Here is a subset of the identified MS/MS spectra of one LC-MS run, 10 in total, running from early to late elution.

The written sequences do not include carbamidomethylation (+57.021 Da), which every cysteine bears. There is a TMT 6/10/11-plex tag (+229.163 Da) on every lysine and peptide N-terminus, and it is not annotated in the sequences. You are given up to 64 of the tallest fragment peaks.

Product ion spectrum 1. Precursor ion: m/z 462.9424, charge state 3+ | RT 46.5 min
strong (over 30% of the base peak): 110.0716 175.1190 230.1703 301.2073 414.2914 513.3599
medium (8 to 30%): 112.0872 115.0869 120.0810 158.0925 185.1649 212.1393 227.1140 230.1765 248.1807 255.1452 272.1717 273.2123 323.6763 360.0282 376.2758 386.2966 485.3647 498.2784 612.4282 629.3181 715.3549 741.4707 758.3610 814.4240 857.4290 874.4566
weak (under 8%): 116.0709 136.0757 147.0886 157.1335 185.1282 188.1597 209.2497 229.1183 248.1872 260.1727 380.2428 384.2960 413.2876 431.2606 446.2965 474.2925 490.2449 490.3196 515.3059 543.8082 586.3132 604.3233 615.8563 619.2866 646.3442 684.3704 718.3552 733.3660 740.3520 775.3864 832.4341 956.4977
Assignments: R-NH3 immonium at 112.0872, y1-NH3 at 158.0925, y1 at 175.1190, internal VE at 229.1183, cleaved tag at 230.1703, y2-NH3 at 255.1452, y2 at 272.1717, a1 at 273.2123, b1 at 301.2073, y5++ at 323.6763, a2 at 386.2966, b2 at 414.2914, a3 at 485.3647, y4-NH3 at 498.2784, b3 at 513.3599, y4 at 515.3059, y9++ at 543.8082, b4 at 612.4282, y5-NH3 at 629.3181, y5 at 646.3442, b5 at 741.4707, y6-NH3 at 758.3610, y6 at 775.3864, y7-NH3 at 857.4290, y7 at 874.4566, y8-NH3 at 956.4977
Call: ALVVEMSRPR
Probability: 0.99
Other candidates: -
From protein: RNA-binding protein 14 (RBM14, Q96PK6); Location: 65-74

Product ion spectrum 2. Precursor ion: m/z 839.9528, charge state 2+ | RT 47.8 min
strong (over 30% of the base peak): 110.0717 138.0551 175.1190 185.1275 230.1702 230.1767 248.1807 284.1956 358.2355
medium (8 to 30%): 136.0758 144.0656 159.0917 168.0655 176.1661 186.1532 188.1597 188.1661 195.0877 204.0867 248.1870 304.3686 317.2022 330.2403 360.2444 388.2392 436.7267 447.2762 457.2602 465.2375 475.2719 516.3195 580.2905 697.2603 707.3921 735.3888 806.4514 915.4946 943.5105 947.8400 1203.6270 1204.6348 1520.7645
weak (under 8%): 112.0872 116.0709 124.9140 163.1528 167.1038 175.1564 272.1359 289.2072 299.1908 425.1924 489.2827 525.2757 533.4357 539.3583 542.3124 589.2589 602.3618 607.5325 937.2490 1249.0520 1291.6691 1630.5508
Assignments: H immonium at 110.0717, R-NH3 immonium at 112.0872, Y immonium at 136.0758, y1 at 175.1190, cleaved tag at 230.1702, y2-NH3 at 272.1359, a1 at 289.2072, b1 at 317.2022, a2 at 360.2444, b2 at 388.2392, b6++ at 436.7267, a3 at 447.2762, b3-H2O at 457.2602, b7++ at 465.2375, b3 at 475.2719, b9-H2O++ at 580.2905, y5 at 602.3618, a5 at 707.3921, b5 at 735.3888, y7 at 806.4514, y8 at 943.5105, y10 at 1203.6270, y10 M+1 at 1204.6348
Call: SASPYHGFTIVNR picked at isotope +1
Probability: 0.99
Other candidates: -
From protein: mRNA-decapping enzyme 1A (DCP1A, Q9NPI6); Location: 60-72

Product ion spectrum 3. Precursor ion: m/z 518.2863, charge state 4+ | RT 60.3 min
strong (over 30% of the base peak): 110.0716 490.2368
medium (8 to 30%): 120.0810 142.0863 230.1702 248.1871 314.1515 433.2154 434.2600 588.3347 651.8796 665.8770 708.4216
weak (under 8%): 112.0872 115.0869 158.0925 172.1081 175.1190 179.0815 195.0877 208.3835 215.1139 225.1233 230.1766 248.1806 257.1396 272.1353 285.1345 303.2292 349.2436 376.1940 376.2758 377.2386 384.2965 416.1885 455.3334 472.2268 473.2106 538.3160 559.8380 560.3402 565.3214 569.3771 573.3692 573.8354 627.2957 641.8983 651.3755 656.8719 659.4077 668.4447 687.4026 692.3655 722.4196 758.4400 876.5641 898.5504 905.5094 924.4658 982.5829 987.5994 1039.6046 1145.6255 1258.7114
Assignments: H immonium at 110.0716, R-NH3 immonium at 112.0872, F immonium at 120.0810, y1-NH3 at 158.0925, y1 at 175.1190, internal HG at 195.0877, y2-NH3 at 215.1139, cleaved tag at 230.1702, y3-NH3 at 272.1353, y7++ at 314.1515, a1 at 349.2436, y4 at 376.1940, b1 at 377.2386, y5-NH3 at 416.1885, y5 at 433.2154, b2 at 434.2600, y6-H2O at 472.2268, y6-NH3 at 473.2106, y6 at 490.2368, b8++ at 538.3160, a4 at 560.3402, b9-NH3++ at 565.3214, b9++ at 573.8354, b4 at 588.3347, y7 at 627.2957, b11-H2O++ at 656.8719, a5 at 659.4077, b11++ at 665.8770, b5 at 687.4026, y14++ at 692.3655, b12++ at 722.4196, b6 at 758.4400, b7 at 905.5094, y10 at 924.4658
Call: FGPGVAFR[Methyl]APSIHGGSGGR
Probability: 0.90
Other candidates: -
From protein: Keratin, type I cytoskeletal 19 (KRT19, P08727); Location: 25-43

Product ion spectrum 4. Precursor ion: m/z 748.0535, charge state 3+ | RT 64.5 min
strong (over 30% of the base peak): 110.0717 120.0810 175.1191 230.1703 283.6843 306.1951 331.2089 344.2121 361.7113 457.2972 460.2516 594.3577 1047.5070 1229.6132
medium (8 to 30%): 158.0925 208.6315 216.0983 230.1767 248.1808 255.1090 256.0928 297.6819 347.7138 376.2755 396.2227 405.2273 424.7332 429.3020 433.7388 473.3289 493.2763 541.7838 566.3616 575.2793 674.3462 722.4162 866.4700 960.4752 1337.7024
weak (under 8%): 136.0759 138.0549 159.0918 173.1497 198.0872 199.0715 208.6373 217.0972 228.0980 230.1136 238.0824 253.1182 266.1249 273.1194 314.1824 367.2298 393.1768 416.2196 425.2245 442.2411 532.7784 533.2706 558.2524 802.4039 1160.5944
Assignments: H immonium at 110.0717, F immonium at 120.0810, y1-NH3 at 158.0925, y1 at 175.1191, internal QS-H2O at 198.0872, internal QS at 216.0983, internal FS[Dehydrated] at 217.0972, internal TQ at 230.1136, cleaved tag at 230.1703, internal QSG-H2O at 255.1090, internal HQ at 266.1249, internal QSG at 273.1194, b3++ at 297.6819, y3-NH3 at 314.1824, y3 at 331.2089, b1 at 344.2121, b4++ at 361.7113, b5-H2O++ at 396.2227, b5++ at 405.2273, b6-H2O++ at 424.7332, b6-NH3++ at 425.2245, a2 at 429.3020, b6++ at 433.7388, y4-H2O at 442.2411, b2 at 457.2972, y4 at 460.2516, b8-H2O++ at 532.7784, b8-NH3++ at 533.2706, b8++ at 541.7838, y5-NH3 at 558.2524, a3 at 566.3616, y5 at 575.2793, b3 at 594.3577, y6 at 674.3462, b4 at 722.4162, y7 at 802.4039, b6 at 866.4700, y9 at 960.4752, y10 at 1047.5070, y11 at 1160.5944, y12 at 1229.6132
Call: NLHQSGFS[Dehydrated]LSGTQVDEGVR
Probability: 0.90
Other candidates: -
From protein: Dihydropyrimidinase-related protein 3 (DPYSL3, Q14195); Location: 532-550

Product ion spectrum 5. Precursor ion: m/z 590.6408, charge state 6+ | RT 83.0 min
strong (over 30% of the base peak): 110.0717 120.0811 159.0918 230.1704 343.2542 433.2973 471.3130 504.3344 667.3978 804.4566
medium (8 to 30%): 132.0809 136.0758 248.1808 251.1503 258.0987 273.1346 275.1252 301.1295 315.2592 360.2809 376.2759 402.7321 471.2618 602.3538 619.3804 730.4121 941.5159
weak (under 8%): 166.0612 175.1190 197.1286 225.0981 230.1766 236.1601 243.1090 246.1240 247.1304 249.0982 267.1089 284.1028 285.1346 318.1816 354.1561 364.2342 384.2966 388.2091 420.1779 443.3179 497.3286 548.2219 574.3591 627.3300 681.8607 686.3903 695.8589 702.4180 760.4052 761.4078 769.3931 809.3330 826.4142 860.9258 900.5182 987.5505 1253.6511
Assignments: H immonium at 110.0717, F immonium at 120.0811, Y immonium at 136.0758, W immonium at 159.0918, internal SH at 225.0981, cleaved tag at 230.1704, internal NQ at 243.1090, internal HH-CO at 247.1304, internal HE-H2O at 249.0982, internal IH at 251.1503, internal HE at 267.1089, internal WN-CO at 273.1346, internal HH at 275.1252, internal HF at 285.1346, internal WN at 301.1295, a1 at 315.2592, internal GFI at 318.1816, b1 at 343.2542, internal IIH at 364.2342, y1 at 376.2759, internal IHH at 388.2091, y5++ at 402.7321, y2 at 433.2973, a2 at 443.3179, y6++ at 471.2618, b2 at 471.3130, y3 at 504.3344, a3 at 574.3591, b3 at 602.3538, b9++ at 627.3300, y4 at 667.3978, y10++ at 686.3903, b10++ at 695.8589, a4 at 702.4180, b4 at 730.4121, b11++ at 769.3931, y5 at 804.4566, b12++ at 826.4142, b13-H2O++ at 860.9258, b6 at 900.5182, y6 at 941.5159, b7 at 987.5505, b9 at 1253.6511
Call: LQMQIGSHEHFNSWNQGFIIHHYAGK picked at isotope +1
Probability: 0.98
Other candidates: -
From protein: Unconventional myosin-Ie (MYO1E, Q12965); Location: 485-510

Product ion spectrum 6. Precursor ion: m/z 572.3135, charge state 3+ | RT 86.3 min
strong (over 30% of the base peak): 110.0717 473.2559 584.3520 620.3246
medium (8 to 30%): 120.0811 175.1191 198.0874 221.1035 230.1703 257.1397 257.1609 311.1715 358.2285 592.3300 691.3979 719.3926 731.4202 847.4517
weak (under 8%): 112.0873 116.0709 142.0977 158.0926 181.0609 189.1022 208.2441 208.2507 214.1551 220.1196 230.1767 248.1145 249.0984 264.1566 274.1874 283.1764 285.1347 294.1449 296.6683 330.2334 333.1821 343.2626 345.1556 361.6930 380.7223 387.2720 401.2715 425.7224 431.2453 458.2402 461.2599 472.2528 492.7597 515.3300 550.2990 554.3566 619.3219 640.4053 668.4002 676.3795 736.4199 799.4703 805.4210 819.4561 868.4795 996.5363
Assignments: H immonium at 110.0717, R-NH3 immonium at 112.0873, F immonium at 120.0811, y1-NH3 at 158.0926, y1 at 175.1191, internal S[Dehydrated]Q at 198.0874, cleaved tag at 230.1703, internal HF-CO at 257.1397, y2-NH3 at 257.1609, y2 at 274.1874, internal HF at 285.1347, internal S[Dehydrated]QI at 311.1715, a1 at 330.2334, internal FS[Dehydrated]Q at 345.1556, b1 at 358.2285, y3 at 387.2720, internal FS[Dehydrated]QI at 458.2402, b2 at 473.2559, b6++ at 492.7597, y4 at 515.3300, y5 at 584.3520, a3 at 592.3300, b3 at 620.3246, a4 at 691.3979, b4 at 719.3926, y6 at 731.4202, a5 at 819.4561, b5 at 847.4517, y7 at 868.4795, y8 at 996.5363
Call: QDFVQHFS[Dehydrated]QIVR
Probability: 0.90
Other candidates: -
From protein: Farnesyl pyrophosphate synthase (FDPS, P14324); Location: 81-92

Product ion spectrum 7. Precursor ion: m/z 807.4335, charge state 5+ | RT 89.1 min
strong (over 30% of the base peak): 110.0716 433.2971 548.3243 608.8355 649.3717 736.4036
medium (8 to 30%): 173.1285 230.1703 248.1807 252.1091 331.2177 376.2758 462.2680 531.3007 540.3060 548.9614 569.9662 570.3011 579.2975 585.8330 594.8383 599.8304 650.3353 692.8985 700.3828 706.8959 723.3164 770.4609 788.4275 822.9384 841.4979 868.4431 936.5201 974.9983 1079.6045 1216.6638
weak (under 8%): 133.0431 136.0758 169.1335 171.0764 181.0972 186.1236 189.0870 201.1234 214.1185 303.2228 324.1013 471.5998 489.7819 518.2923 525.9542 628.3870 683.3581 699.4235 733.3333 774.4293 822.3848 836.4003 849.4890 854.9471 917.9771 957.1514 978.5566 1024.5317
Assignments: H immonium at 110.0716, C(cam) immonium at 133.0431, Y immonium at 136.0758, internal ST-H2O at 171.0764, internal LS-CO at 173.1285, internal VN-CO at 186.1236, internal ST at 189.0870, internal LS at 201.1234, internal VN at 214.1185, cleaved tag at 230.1703, internal HN at 252.1091, a1 at 303.2228, internal YC at 324.1013, b1 at 331.2177, y1 at 376.2758, y2 at 433.2971, b12+++ at 471.5998, b8++ at 489.7819, b13+++ at 525.9542, y3-NH3 at 531.3007, b9++ at 540.3060, y3 at 548.3243, b14+++ at 579.2975, b10-H2O++ at 599.8304, b10++ at 608.8355, b4 at 628.3870, y4 at 649.3717, b16+++ at 650.3353, b17+++ at 683.3581, b5 at 699.4235, b12++ at 706.8959, internal PVYCVN at 733.3333, y5 at 736.4036, b6 at 770.4609, b13++ at 788.4275, b7 at 841.4979, y6 at 849.4890, b14++ at 868.4431, b15++ at 917.9771, y7 at 936.5201, b25+++ at 957.1514, b16++ at 974.9983, b8 at 978.5566, b17++ at 1024.5317, b9 at 1079.6045, b10 at 1216.6638
Call: TPLSAAAHTHPVYCVNVVGTQNAHNLISISTDGK picked at isotope +2
Probability: 0.90
Other candidates: TPLSAAAHTHPVYCVNVVGTQNAHNLITVSTDGK picked at isotope +2 (0.05)
The evidence is split between these peptides.
From protein: Cytoplasmic dynein 1 intermediate chain 2 (DYNC1I2, Q13409); Location: 373-406

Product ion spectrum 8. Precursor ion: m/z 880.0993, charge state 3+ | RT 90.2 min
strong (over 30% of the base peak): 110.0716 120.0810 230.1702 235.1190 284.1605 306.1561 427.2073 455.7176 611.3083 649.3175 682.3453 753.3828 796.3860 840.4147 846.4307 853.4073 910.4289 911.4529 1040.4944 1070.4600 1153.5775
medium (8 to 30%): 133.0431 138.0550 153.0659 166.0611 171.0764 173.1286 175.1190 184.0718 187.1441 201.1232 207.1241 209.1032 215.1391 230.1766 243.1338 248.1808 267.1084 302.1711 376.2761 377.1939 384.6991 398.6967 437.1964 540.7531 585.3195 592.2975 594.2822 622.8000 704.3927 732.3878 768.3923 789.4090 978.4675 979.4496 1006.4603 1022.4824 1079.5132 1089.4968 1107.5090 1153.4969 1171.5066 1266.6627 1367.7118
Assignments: H immonium at 110.0716, F immonium at 120.0810, C(cam) immonium at 133.0431, internal TV-CO at 173.1286, y1 at 175.1190, internal TL-CO at 187.1441, internal TV at 201.1232, internal PH-CO at 207.1241, internal HA at 209.1032, internal TL at 215.1391, cleaved tag at 230.1702, internal PH at 235.1190, internal LE at 243.1338, internal TVT-H2O at 284.1605, internal TVT at 302.1711, y2 at 306.1561, y3 at 377.1939, internal PHAM at 437.1964, b5-CH4SO at 585.3195, b4 at 592.2975, y5-NH3 at 594.2822, y5 at 611.3083, b5 at 649.3175, y6 at 682.3453, b6-CH4SO at 732.3878, y7 at 753.3828, a6 at 768.3923, b7-CH4SO at 789.4090, b6 at 796.3860, y8 at 840.4147, b8-CH4SO at 846.4307, b7 at 853.4073, b8 at 910.4289, y9 at 911.4529, b9-CH4SO at 1006.4603, y10-H2O at 1022.4824, y10 at 1040.4944, b9 at 1070.4600, b10-CH4SO at 1107.5090, b10-H2O at 1153.4969, y11 at 1153.5775, b10 at 1171.5066, y12 at 1266.6627, y13 at 1367.7118
Call: M[Oxidation]TGGGFGGCTVTLLEASAAPHAMR picked at isotope +1
Probability: 0.99
Other candidates: -
From protein: Galactokinase (GALK1, P51570); Location: 343-366

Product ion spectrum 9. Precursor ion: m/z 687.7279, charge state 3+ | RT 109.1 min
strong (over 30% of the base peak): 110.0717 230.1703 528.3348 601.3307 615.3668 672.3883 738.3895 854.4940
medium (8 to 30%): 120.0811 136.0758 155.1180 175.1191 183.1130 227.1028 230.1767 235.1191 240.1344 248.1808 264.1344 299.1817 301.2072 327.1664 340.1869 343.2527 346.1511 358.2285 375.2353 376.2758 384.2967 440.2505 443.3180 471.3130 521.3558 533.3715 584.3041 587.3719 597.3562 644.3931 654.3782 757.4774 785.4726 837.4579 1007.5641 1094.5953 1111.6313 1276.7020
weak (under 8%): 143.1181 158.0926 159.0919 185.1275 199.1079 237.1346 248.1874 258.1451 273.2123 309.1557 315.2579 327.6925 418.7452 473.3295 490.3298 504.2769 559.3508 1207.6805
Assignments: H immonium at 110.0717, internal LS[Dehydrated]-CO at 155.1180, y1-NH3 at 158.0926, y1 at 175.1191, internal LS[Dehydrated] at 183.1130, internal PE-CO at 199.1079, internal PE at 227.1028, cleaved tag at 230.1703, internal HP at 235.1191, internal VH at 237.1346, internal GLS[Dehydrated] at 240.1344, internal LGS at 258.1451, a1 at 273.2123, b1 at 301.2072, internal SGLS[Dehydrated] at 327.1664, internal PEL at 340.1869, b2 at 358.2285, y3 at 375.2353, a3 at 443.3180, b3 at 471.3130, y4 at 504.2769, b4 at 528.3348, y5-NH3 at 584.3041, a5 at 587.3719, b5-H2O at 597.3562, y5 at 601.3307, b5 at 615.3668, a6 at 644.3931, b6-H2O at 654.3782, b6 at 672.3883, y6 at 738.3895, a7 at 757.4774, b7 at 785.4726, y7 at 837.4579, b8 at 854.4940, y9 at 1007.5641, y10 at 1094.5953, b11 at 1111.6313, y11 at 1207.6805, y12 at 1276.7020
Call: AGLGSGLS[Dehydrated]LSGLVHPELSR
Probability: 0.90
Other candidates: -
From protein: Very long-chain specific acyl-CoA dehydrogenase, mitochondrial (ACADVL, P49748); Location: 513-531

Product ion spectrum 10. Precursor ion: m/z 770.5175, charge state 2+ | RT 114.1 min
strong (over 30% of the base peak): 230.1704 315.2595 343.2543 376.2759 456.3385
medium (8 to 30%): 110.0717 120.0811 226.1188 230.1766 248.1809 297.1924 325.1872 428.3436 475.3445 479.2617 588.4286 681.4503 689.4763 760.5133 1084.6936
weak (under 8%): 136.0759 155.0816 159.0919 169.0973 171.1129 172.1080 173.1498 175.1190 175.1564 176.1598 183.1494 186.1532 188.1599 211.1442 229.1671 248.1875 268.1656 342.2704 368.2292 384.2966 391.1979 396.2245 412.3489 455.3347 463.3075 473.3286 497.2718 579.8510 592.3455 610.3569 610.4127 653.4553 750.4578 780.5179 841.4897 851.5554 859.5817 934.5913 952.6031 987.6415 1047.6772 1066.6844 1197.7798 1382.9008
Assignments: internal PG at 155.0816, internal AV at 171.1129, internal LP-CO at 183.1494, internal LP at 211.1442, internal PGA at 226.1188, cleaved tag at 230.1704, internal LPG at 268.1656, a1 at 315.2595, internal PGAV at 325.1872, b1 at 343.2543, y1 at 376.2759, internal PGAVA at 396.2245, a2 at 428.3436, b2 at 456.3385, y2 at 475.3445, internal PGAVAT at 497.2718, y3 at 588.4286, b4 at 610.4127, a5 at 653.4553, b5 at 681.4503, y4 at 689.4763, y5 at 760.5133, b6 at 780.5179, b7 at 851.5554, y6 at 859.5817, b8-H2O at 934.5913, b8 at 952.6031, y8 at 987.6415, b9-H2O at 1047.6772, y9-H2O at 1066.6844, y9 at 1084.6936, y10 at 1197.7798
Call: LLPGAVATIVK
Probability: 0.99
Other candidates: -
From protein: Hepatocyte nuclear factor 4-alpha (HNF4A, P41235); Location: 448-458

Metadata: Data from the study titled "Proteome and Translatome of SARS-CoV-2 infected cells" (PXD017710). The specimen is from Homo sapiens. The digest was prepared with trypsin. The spectra come from Q Exactive HF, and fragmentation was by HCD.